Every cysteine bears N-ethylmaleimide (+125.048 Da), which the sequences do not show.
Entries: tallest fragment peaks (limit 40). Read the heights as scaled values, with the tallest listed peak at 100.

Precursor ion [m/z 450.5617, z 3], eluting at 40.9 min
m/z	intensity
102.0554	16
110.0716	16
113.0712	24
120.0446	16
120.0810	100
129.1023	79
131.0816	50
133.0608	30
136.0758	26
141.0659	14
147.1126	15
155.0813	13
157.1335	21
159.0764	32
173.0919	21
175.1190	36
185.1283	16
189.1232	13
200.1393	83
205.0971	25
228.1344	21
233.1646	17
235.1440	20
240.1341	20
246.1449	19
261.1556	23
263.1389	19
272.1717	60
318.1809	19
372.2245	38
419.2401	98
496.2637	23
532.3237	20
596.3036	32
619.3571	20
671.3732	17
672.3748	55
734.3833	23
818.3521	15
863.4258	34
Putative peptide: GTAEKEDSIFPR [99%]
Elemental formula: C58H92N16O21; Backbone bonds with an ion: 9 of 11; From protein: Innexin-2 (inx-2, Q9U3K5); Measured neutral mass: 1348.663 Da; Order not fixed by the main ion series: G1-T2, A3-E4
What each peak is: immonium E at 102.0554, immonium F at 120.0810, a2 at 131.0816, b2-18 at 141.0659, internal TA-18 at 155.0813, b2 at 159.0764, internal TA at 173.0919, y1 at 175.1190, y2 at 272.1717, y3 at 419.2401, y8^2 at 496.2637, y4 at 532.3237, y10^2 at 596.3036, y5 at 619.3571, y6 at 734.3833, b8 at 818.3521, y7 at 863.4258

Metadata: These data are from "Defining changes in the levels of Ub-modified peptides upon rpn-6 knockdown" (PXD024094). The sample material stems from Caenorhabditis elegans. Sample details: material: whole worms; genotype: wild type; time: day 5 of adulthood; extract: diGly (K-ε-GG) peptide enrichment; treatment: vector RNAi (control). Digest: trypsin. The peptide ions were fragmented by HCD; the mass spectrometer was Q Exactive HF.